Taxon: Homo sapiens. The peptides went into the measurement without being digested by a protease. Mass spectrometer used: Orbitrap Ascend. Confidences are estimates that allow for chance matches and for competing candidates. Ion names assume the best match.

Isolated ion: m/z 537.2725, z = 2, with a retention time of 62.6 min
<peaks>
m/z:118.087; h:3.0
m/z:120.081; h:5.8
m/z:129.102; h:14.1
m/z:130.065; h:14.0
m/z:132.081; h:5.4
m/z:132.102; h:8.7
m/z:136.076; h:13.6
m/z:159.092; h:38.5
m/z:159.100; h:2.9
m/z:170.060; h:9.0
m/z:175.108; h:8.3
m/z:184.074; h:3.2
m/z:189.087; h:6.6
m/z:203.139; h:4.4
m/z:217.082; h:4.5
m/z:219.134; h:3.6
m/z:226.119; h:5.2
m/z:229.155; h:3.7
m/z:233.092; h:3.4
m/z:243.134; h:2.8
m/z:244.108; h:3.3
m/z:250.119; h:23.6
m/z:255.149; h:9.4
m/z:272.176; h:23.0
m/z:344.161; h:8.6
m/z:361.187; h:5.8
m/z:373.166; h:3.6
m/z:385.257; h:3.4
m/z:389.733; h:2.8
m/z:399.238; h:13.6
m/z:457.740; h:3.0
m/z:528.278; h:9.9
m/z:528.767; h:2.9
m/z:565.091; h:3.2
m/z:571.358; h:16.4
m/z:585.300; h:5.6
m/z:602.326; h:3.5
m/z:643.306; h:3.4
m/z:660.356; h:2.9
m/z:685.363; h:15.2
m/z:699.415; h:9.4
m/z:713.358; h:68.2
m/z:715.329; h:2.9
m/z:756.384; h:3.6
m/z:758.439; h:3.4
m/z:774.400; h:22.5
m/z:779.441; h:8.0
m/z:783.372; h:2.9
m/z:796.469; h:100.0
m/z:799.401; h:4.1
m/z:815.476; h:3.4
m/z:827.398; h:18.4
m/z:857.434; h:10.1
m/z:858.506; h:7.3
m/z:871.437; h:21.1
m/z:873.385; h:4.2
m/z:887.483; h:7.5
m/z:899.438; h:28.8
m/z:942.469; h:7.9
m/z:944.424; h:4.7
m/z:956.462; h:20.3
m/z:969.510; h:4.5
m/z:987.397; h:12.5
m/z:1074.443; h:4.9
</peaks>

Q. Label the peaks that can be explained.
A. 118.087 -> y1 +V | 175.108 -> y2 +G | 361.187 -> y3 +W | 399.238 -> b3 +REI | 528.278 -> b4 +E | 585.300 -> b5 +G | 713.358 -> b6 +Q | 899.438 -> b7 +W | 956.462 -> b8 +G | 685.363 -> a6 | 159.092 -> imm. W

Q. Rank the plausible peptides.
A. REIEGQWGV (prob. 99%)